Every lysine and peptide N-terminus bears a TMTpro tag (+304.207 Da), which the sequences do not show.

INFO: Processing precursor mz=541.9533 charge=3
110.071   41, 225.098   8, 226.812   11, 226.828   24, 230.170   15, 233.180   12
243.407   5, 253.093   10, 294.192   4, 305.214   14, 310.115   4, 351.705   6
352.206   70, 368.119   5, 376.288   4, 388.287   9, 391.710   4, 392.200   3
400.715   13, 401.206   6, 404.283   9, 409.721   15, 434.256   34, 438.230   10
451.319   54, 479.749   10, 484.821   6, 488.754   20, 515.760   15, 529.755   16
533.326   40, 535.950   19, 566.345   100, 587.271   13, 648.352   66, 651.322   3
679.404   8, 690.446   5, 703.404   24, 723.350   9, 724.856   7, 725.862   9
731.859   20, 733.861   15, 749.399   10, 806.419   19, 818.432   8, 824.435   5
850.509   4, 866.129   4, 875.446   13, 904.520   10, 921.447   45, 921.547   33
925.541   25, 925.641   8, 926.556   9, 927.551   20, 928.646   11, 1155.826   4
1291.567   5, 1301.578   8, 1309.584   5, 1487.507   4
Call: EVDTGN[Deamidated]HDK
Reliability: very high
Also possible: none
Formula: C56[13C]14H112N14[15N]4O25; Precursor error: -1.0 ppm; Intensity explained: 66%; Measured neutral mass: 1622.838 Da
Annotation: 110.071 [imm H]; 225.098 [int. N[Deamidated]H-CO]; 253.093 [int. N[Deamidated]H]; 305.214 [tag ion]; 310.115 [int. GN[Deamidated]H]; 352.206 [y3++]; 368.119 [int. N[Deamidated]HD]; 400.715 [y4-H2O++]; 401.206 [y4-NH3++]; 409.721 [y4++]; 434.256 [b1]; 438.230 [y5++]; 451.319 [y1]; 479.749 [y6-H2O++]; 488.754 [y6++]; 529.755 [b7++]; 533.326 [b2]; 535.950 [prec-H2O+++]; 566.345 [y2]; 587.271 [b8++]; 648.352 [b3]; 703.404 [y3]; 749.399 [b4]; 806.419 [b5]; 818.432 [y4]; 875.446 [y5]; 921.447 [b6]

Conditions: The peptides result from digestion with trypsin. What were the spectra measured on? Orbitrap Fusion Lumos.